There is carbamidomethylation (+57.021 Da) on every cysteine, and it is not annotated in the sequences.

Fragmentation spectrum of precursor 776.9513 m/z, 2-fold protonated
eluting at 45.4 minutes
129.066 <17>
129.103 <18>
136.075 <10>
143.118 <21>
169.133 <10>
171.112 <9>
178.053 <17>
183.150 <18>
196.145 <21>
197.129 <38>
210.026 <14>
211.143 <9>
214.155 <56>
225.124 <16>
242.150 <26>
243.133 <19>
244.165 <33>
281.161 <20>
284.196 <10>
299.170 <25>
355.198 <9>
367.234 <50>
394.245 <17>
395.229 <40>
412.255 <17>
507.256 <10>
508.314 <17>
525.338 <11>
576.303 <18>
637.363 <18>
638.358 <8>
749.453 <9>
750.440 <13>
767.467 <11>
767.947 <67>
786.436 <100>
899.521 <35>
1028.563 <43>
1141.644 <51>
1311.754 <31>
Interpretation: QIGILELPIGSSTPK
P(correct): 99%
Formula: C70H121N17O22; Theoretical neutral mass: 1551.8872 Da; Matched intensity: 78%; Bond coverage: 8 of 14; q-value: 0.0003; Protein match: RCR-type E3 ubiquitin transferase (DDB_G0284853, Q54P29); Observed mass: 1551.888 Da
Assignments: y1-H2O+ (129.10), IG-CO internal (143.12), IG internal (171.11), LP-CO internal (183.15), LP internal (211.14), a2+ (214.16), b2-NH3+ (225.12), b2+ (242.15), LE internal (243.13), y2+ (244.17), b3-H2O+ (281.16), IGI internal (284.20), b3+ (299.17), PIGS internal (355.20), b4-H2O+ (394.25), b4-NH3+ (395.23), b4+ (412.26), b5-NH3+ (508.31), b5+ (525.34), y6+ (576.30), b7-H2O+ (749.45), b7-NH3+ (750.44), b7+ (767.47), parent-H2O++ (767.95), y8+ (786.44), y9+ (899.52), y10+ (1028.56), y11+ (1141.64), y13+ (1311.75)

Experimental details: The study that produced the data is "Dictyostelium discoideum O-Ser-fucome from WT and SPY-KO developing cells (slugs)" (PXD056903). Biological source: Dictyostelium discoideum. Anti-FOS antibody bead immunoprecipitation from CHAPS lysate, elution with methylfucoside in urea, reduction, alkylation, LysC/trypsin digestion, C18 cleanup; nanoLC 75 min gradient, Q Exactive Plus, stepped HCD, top 20. Sample details: strain: AX3; genotype: wild type; treatment: immunoprecipitation with anti-O-Ser-fucose antibody; extract: anti-FOS immunoprecipitate. Digested with trypsin. Fragmentation: HCD; instrument: Q Exactive Plus.